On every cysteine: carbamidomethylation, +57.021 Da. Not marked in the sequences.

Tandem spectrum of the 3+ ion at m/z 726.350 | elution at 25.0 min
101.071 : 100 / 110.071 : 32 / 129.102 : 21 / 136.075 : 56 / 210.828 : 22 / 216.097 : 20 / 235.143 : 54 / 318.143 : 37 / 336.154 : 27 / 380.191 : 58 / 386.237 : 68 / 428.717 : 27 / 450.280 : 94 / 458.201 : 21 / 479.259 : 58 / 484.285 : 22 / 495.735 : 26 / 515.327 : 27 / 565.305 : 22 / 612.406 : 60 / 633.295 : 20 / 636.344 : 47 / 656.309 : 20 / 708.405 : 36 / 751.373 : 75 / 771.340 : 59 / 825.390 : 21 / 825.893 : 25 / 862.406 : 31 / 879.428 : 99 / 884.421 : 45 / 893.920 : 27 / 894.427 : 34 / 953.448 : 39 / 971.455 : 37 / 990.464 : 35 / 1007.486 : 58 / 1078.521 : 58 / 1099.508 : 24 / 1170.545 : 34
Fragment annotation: y3+ +FRK (450.280), y4+ +D (565.305), y5+ +A (636.344), y6+ +D (751.373), y7+ +Q (879.428), y8+ +Q (1007.486), y9+ +A (1078.521), y15++ (825.390), y16++ +H (893.920), b6+ (656.309), b7+ +D (771.340), b8+ +L (884.421), b9+ +S (971.455), b10+ +Q (1099.508), b11+ +A (1170.545), y1-H2O+ (129.102), y7-NH3+ (862.406), y8-NH3+ (990.464), y8-NH3++ (495.735), b9-H2O+ (953.448), a2+ (235.143), SQ internal (216.097), Q immonium (101.071), H immonium (110.071), Y immonium (136.075), y15++ iso1 (825.893), y16++ iso1 (894.427)
Candidate peptides:
* YVQHGADLSQAQQDADFRK [very high, 99%]
PTMs: none; Formula: C93H141N29O32; Calculated mass: 2176.0297 Da; Backbone bonds with an ion: 13 of 18; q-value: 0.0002; Protein match: 50 kDa hatching enzyme-like (LOC116289245, A0A6P8H6G9); Measured neutral mass: 2176.028 Da; Order not fixed by the main ion series: Y1-Q3, G5-A6, F17-K19

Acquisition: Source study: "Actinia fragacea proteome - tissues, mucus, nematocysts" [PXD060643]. Biological source: Actinia fragacea. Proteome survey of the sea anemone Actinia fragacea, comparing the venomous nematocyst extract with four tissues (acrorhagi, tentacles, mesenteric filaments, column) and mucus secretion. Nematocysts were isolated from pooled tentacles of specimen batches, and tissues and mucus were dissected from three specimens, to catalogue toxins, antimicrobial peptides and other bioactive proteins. SDT lysis with sonication (tissues homogenised), FASP with trypsin digestion, C18 desalting; nano-LC-MS/MS on PepMap C18 column, Q Exactive HF, positive mode, data-dependent top-15 acquisition. Recorded for this sample: extract: SDT buffer protein extract, trypsin digest. Peptides were generated by digestion with trypsin. Acquired on Q Exactive HF.